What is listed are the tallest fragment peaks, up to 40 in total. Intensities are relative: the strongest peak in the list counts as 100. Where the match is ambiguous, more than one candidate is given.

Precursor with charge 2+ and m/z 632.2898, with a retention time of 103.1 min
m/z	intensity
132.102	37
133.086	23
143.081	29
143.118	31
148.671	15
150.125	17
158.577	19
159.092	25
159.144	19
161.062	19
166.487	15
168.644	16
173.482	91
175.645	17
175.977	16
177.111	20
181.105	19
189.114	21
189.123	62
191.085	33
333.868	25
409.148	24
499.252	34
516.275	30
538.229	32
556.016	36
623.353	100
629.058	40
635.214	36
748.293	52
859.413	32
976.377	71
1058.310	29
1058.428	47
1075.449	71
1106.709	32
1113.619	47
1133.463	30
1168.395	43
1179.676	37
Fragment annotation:
| m/z | ion |
|---|---|
| 132.10 | y_1 |
| 159.09 | imm. W |
| 189.12 | y_2 |
| 191.09 | a_2 |
| 499.25 | y_5-NH3 |
| 516.28 | y_5 |
| 635.21 | b_5 |
| 748.29 | b_6 |
| 859.41 | y_8 |
| 976.38 | b_8 |
| 1058.43 | b_9-NH3 |
| 1075.45 | b_9 |
Peptide: SMWDDINNVGL 99%
Modified residues: none
Error: +3.9 ppm
Share of listed intensity explained: 38%
Cleavages seen: 6 of 10
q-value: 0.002
Source protein: Dehydrogenase/reductase SDR family member 1 (DHRS1, Q96LJ7)
Position in protein: 114-124
Order not fixed by the main ion series: S1-W3

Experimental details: Taxon: Homo sapiens. The sample: run type: fraction series; strain: SK-N-MC expressing HLA-A*02:01; material: cells; health: Ewing sarcoma; treatment: untreated; extract: HLA class I peptides (bb7.2 immunoprecipitation); fraction: 1. No digest: the peptides were measured without adding a protease. Acquired on Orbitrap Fusion.